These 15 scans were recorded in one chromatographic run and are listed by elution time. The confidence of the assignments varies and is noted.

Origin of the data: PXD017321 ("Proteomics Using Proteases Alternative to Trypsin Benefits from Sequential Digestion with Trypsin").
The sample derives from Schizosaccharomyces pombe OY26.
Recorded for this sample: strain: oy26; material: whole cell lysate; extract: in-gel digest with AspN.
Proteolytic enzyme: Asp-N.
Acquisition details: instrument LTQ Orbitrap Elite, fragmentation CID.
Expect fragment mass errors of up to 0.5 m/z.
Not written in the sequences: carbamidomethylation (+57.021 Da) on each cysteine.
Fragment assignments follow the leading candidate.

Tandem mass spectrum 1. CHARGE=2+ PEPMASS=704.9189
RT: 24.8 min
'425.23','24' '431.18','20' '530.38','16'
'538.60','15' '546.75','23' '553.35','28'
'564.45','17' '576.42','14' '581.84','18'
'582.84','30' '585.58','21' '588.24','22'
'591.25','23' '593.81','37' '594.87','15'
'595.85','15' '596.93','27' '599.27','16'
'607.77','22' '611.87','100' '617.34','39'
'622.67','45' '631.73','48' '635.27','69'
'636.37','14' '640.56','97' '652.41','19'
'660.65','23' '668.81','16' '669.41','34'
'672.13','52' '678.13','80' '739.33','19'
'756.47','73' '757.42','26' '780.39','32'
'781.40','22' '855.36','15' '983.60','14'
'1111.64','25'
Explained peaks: no assignments
Suggested sequence: unknown
Measured neutral mass: 1407.823 Da

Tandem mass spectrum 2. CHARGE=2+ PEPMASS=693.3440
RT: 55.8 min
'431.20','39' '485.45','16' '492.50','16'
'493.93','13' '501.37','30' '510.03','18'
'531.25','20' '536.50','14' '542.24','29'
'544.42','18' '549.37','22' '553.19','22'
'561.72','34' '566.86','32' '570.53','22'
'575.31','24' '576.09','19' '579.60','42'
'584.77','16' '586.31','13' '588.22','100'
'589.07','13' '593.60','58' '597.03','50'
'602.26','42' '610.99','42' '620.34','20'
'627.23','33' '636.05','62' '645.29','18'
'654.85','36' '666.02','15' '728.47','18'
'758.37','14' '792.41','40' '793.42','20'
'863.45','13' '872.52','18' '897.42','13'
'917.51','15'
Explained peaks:
897.42	y7
636.05	y11^2
645.29	b6
758.37	b7 +I
872.52	b8 +N
610.99	b11^2 +NYA
Suggested sequence: DSTGKRINNYAF
Confidence: secure
Calculated mass: 1384.6735 Da
Cleavages seen: 6 of 11
From protein: Probable arginine--tRNA ligase, cytoplasmic (mrs1, O74781)
Measured neutral mass: 1384.673 Da

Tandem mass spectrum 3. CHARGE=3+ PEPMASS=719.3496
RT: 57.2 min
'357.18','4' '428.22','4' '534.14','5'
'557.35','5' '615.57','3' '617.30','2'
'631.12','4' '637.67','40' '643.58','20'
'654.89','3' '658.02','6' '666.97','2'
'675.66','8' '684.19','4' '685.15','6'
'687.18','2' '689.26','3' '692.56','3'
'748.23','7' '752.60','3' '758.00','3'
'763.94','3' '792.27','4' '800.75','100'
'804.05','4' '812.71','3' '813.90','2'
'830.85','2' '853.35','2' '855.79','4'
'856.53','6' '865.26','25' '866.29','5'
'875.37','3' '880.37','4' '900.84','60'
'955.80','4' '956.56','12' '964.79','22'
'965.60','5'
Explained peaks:
658.02	y12^2
800.75	y15^2 +PST
865.26	y16^2 +E
900.84	y17^2 +A
964.79	y18^2 +Q
643.58	y18^3
357.18	b3 +DIQ
428.22	b4 +A
Suggested sequence: DIQAEPSTGTLENKSSKTYS
Confidence: probable
Calculated mass: 2155.0281 Da
Cleavages seen: 5 of 19
From protein: Uncharacterized protein C16H5.12c (SPBC16H5.12c, O42947)
Measured neutral mass: 2155.027 Da

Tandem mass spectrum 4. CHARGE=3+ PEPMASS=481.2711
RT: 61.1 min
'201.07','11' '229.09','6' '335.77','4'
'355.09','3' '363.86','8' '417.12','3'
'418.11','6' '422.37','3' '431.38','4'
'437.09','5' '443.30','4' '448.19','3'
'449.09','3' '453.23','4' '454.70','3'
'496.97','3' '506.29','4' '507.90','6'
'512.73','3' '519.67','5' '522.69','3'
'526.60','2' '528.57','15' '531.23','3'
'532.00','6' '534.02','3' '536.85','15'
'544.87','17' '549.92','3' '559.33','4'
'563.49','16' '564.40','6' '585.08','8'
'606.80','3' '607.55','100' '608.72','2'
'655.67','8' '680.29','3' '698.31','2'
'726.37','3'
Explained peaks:
528.57	y10^2
563.49	y11^2 +A
201.07	a2
607.55	y12^2 or b12^2
Suggested sequence: DISAPASTSRKVLP
Confidence: favoured
Measured neutral mass: 1440.791 Da

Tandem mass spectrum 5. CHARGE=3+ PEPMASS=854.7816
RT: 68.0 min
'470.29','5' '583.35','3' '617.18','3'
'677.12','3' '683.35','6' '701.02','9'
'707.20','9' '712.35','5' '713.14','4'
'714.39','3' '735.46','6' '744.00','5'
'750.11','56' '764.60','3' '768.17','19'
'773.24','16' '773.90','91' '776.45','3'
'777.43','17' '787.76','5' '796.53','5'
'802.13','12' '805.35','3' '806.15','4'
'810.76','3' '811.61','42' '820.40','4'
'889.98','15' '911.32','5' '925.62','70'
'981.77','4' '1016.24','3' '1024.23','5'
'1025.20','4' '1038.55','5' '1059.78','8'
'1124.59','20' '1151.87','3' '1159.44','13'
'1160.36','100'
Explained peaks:
714.39	y7
1160.36	y24^2
773.90	y24^3
712.35	b15^2
1024.23	b21^2
1059.78	b22^2 +A
750.11	b23^3 +E
1159.44	b24^2 +A
820.40	b9-H2O
583.35	a7
Suggested sequence: DKGPAAARASRAAAEEPQAPTAEAIL
Confidence: probable
Calculated mass: 2561.3198 Da
Cleavages seen: 7 of 25
From protein: Probable proteasome subunit alpha type-6 (SPAC6G10.04c, O14250)
Measured neutral mass: 2561.323 Da

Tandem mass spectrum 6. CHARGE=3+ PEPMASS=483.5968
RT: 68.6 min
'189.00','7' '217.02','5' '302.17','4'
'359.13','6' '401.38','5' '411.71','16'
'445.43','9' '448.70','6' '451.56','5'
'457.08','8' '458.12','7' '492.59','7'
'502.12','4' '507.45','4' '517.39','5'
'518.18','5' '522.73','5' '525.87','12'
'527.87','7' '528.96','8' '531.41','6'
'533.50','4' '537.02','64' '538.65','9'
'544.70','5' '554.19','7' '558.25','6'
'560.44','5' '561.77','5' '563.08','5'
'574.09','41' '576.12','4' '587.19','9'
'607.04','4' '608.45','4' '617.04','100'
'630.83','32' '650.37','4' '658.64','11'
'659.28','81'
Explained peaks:
560.44	y5
537.02	y11^2
617.04	y12^2 +C
411.71	y12^3
217.02	b2 +DT
658.64	y13-H2O^2
359.13	b3-H2O
445.43	b9^2 or y13^3
Suggested sequence: DTCGTLGLAAKTLK
Confidence: probable
Calculated mass: 1447.7705 Da
Cleavages seen: 3 of 13
From protein: Ribose-phosphate pyrophosphokinase 2 (SPCC1620.06c, O94413)
Measured neutral mass: 1447.769 Da

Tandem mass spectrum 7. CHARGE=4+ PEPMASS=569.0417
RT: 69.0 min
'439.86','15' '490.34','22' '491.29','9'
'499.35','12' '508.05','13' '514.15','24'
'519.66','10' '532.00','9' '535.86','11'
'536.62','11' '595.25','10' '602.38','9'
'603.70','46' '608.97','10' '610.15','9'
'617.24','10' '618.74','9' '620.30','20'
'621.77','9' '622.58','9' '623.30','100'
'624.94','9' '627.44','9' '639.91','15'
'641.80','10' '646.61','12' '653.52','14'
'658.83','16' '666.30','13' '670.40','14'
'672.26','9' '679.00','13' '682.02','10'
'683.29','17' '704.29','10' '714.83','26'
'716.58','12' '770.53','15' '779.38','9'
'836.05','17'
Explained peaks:
490.34	y4
603.70	y5 +I
716.58	y6 +L
779.38	b14^2
836.05	b15^2 +L
491.29	y4+i
Suggested sequence: DSRHSKNEGFPNTSLITEKL
Confidence: favoured
Measured neutral mass: 2272.138 Da

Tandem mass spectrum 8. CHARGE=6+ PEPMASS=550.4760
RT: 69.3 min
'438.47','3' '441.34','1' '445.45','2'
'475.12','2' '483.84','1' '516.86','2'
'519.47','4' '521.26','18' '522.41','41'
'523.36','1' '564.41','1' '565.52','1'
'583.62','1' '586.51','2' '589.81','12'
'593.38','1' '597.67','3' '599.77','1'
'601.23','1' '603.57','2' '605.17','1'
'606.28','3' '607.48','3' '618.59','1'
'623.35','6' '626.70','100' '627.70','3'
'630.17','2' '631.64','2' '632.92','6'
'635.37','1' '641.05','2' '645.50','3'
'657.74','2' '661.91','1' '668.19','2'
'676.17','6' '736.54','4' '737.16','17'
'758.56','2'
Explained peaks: no assignments
Suggested sequence: unassigned
Measured neutral mass: 3296.812 Da

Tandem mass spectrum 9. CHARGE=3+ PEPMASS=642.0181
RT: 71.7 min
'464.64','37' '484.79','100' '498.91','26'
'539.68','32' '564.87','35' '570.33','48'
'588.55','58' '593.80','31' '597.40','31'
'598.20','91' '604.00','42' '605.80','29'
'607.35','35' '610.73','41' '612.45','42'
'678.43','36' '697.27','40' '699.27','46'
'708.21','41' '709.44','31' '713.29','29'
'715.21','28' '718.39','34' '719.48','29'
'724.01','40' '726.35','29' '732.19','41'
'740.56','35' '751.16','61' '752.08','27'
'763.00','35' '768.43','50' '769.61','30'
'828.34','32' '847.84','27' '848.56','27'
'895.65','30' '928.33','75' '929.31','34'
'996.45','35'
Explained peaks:
928.33	y8
464.64	y8^2
848.56	y15^2
713.29	b6
498.91	b9^2 +GIL
740.56	b13^2
929.31	y8+i
Suggested sequence: DILRSKGILPEKEPDVD
Confidence: probable
Calculated mass: 1923.0313 Da
Cleavages seen: 4 of 16
From protein: Phosducin-like protein C2A9.09 (SPBC2A9.09, Q9Y7L1)
Measured neutral mass: 1923.032 Da

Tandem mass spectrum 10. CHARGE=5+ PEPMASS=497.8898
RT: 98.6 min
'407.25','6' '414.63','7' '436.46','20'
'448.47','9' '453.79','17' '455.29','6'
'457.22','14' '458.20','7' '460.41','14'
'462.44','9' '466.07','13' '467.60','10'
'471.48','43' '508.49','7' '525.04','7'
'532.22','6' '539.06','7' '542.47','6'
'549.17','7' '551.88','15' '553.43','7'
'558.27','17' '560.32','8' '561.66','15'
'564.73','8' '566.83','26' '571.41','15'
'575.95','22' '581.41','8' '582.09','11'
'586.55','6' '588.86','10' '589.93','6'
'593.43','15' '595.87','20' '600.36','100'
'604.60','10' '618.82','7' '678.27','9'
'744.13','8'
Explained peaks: no assignments
Suggested sequence: none found
Measured neutral mass: 2484.413 Da

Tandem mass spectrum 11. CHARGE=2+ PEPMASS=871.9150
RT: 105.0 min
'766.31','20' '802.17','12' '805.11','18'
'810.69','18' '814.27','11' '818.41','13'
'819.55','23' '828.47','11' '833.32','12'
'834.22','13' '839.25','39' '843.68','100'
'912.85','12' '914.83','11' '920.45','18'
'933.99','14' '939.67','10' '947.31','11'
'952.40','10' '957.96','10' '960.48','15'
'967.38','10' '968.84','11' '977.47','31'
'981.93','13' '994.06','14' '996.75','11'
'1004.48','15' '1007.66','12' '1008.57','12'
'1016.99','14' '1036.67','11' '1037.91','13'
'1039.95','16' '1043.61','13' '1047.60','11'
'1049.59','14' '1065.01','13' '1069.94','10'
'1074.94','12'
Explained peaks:
766.31	y7
967.38	y9 +SN
977.47	b9
960.48	b9-NH3
Suggested sequence: DLKSAFNSNPSSFLES
Confidence: probable
Calculated mass: 1741.8159 Da
Cleavages seen: 2 of 15
From protein: Thioredoxin-like protein 1 (txl1, Q9USR1)
Measured neutral mass: 1741.815 Da

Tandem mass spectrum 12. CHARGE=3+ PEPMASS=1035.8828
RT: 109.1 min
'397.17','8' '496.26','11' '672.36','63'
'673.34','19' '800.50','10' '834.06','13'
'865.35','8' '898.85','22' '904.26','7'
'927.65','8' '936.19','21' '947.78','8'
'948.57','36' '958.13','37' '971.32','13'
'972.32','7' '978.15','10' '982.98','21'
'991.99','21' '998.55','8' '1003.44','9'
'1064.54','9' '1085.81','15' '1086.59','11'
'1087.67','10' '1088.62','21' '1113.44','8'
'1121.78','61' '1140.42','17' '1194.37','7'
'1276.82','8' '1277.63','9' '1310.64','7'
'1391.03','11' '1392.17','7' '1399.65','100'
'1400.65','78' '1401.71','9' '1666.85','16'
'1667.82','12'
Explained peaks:
865.35	y8
1064.54	y10 +QA
971.32	b18^2
1085.81	b20^2 +TQ
1391.03	b26^2
Suggested sequence: DEDAIARKMKLLTIASLATQAPNNTLSYG
Confidence: uncertain
Could also be: HFLPFPTYKSELDDETVLRRVKRMQ - outside chance
The fragments do not clearly separate these candidates.
Measured neutral mass: 3104.627 Da

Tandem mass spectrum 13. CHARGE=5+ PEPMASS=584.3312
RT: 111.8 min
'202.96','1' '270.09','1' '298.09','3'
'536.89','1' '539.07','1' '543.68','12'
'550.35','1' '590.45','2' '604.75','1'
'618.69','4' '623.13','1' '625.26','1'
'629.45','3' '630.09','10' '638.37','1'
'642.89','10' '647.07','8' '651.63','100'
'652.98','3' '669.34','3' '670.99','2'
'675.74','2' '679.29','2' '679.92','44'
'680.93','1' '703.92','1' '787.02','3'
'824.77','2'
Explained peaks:
298.09	b3-H2O
543.68	b10-H2O^2
Suggested sequence: DSISTEDLRSEILEKIIKPTVPAHLL
Confidence: uncertain
Measured neutral mass: 2916.620 Da

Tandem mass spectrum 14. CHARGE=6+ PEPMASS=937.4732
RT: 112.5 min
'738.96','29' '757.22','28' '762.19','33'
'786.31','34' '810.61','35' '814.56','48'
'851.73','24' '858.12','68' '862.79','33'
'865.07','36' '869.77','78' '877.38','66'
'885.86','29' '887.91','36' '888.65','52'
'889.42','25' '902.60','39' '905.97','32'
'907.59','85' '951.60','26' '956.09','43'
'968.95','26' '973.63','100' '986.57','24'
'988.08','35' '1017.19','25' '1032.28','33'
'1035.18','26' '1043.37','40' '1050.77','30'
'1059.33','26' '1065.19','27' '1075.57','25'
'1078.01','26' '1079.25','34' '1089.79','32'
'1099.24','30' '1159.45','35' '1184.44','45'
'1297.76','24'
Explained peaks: no assignments
Suggested sequence: no reliable match
Measured neutral mass: 5618.796 Da

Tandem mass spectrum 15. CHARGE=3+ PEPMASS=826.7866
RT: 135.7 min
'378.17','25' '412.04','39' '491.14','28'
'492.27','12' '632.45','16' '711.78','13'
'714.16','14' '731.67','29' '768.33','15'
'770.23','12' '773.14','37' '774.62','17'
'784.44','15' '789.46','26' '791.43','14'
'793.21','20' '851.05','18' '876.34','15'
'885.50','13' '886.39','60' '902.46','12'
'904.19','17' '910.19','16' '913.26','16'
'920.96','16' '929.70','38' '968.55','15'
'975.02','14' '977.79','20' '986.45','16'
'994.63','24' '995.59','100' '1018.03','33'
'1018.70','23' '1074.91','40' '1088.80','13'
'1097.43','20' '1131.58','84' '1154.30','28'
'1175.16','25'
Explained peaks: no assignments
Suggested sequence: no confident match
Measured neutral mass: 2477.338 Da